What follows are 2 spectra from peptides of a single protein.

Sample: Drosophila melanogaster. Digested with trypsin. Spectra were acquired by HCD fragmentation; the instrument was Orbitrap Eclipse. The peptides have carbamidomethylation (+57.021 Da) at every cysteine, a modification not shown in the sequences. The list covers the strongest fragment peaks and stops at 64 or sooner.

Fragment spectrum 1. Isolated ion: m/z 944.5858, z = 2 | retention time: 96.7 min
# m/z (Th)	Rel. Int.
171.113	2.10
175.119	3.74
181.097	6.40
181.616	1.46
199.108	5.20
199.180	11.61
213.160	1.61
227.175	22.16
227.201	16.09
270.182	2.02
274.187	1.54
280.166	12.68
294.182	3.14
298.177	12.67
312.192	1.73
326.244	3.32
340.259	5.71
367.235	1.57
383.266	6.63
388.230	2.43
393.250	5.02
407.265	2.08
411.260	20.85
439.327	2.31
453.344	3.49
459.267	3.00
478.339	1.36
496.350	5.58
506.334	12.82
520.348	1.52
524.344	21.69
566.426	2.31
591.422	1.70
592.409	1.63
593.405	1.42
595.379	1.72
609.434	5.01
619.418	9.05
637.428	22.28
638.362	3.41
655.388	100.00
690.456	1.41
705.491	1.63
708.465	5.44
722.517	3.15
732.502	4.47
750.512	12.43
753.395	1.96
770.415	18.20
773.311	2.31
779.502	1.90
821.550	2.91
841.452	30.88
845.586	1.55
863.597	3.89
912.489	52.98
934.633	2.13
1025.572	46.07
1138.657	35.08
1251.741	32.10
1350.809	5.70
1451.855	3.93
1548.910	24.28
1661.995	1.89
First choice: LLLPTVLLLAADPVANVR
Reliability: 99%
Marked peaks: 175.119 y1, 274.187 y2, 388.230 y3, 459.267 y4, 655.388 y6, 770.415 y7, 841.452 y8, 912.489 y9, 1025.572 y10, 1138.657 y11, 1251.741 y12, 1350.809 y13, 1451.855 y14, 1548.910 y15, 1661.995 y16, 227.175 b2, 340.259 b3, 637.428 b6, 750.512 b7, 863.597 b8, 638.362 y6-NH3, 753.395 y7-NH3, 520.348 b5-H2O, 619.418 b6-H2O, 732.502 b7-H2O, 845.586 b8-H2O, 199.180 a2, 609.434 a6, 722.517 a7, 171.113 int(VA), 181.097 int(PT-H2O), 199.108 int(PT), 213.160 int(VL), 280.166 int(PTV-H2O), 294.182 int(LPT-H2O), 298.177 int(PTV), 312.192 int(LPT), 326.244 int(VLL), 411.260 int(LPTV), 439.327 int(VLLL), 524.344 int(PTVLL)

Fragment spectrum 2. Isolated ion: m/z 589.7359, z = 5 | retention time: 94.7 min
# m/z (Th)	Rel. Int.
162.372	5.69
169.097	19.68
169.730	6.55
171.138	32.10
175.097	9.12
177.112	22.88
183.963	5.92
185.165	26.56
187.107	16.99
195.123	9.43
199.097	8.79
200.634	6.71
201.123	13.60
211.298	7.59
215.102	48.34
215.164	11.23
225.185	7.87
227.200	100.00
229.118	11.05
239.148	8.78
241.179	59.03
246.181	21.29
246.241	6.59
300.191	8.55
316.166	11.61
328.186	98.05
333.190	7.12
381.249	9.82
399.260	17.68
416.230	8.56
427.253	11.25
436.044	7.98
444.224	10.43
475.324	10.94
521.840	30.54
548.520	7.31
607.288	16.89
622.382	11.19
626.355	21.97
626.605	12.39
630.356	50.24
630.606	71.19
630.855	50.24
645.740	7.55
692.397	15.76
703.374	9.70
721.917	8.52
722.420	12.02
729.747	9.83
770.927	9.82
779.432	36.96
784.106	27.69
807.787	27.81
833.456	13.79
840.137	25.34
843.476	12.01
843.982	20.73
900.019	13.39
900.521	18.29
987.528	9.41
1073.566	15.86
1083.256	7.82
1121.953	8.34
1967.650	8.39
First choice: VDLVPAFQYLLKDAEAEVRAAVATKVK
Reliability: 99%
Marked peaks: 246.181 y2, 475.324 y4, 521.840 y10++, 721.917 y14++, 779.432 y15++, 843.476 y16++, 900.019 y17++, 692.397 y19+++, 784.106 y21+++, 807.787 y22+++, 840.137 y23+++, 215.102 b2, 328.186 b3, 427.253 b4, 187.107 a2, 300.191 a3, 399.260 a4, 316.166 int(PAF), 381.249 int(LVPA), 444.224 int(PAFQ), 607.288 int(PAFQY), 722.420 y14++ 13C, 843.982 y16++ 13C, 900.521 y17++ 13C

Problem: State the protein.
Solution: Serine/threonine-protein phosphatase PP2A 65 kDa regulatory subunit (Pp2A-29B, P36179).

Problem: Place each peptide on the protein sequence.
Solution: VDLVPAFQYLLKDAEAEVRAAVATKVK (283-309), LLLPTVLLLAADPVANVR (522-539).

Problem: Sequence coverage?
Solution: 45 of the 591 residues, or 8%.